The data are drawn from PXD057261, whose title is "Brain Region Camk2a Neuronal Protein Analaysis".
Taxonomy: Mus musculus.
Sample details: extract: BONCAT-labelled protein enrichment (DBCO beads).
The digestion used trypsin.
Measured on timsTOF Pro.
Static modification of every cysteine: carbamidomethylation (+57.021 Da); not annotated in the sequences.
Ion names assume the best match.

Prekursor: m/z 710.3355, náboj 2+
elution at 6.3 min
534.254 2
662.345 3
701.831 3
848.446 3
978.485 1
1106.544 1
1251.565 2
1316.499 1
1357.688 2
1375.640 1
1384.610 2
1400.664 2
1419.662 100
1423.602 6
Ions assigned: 534.254 [y4], 662.345 [y5 +K], 848.446 [y7 +SV], 1106.544 [y9 +EE], 701.831 [p-NH3²⁺], 1419.662 [p]
Possible peptides:
  (pyro)-ETTEESVKETER [very weak]
Precursor neutral mass: 1418.656 Da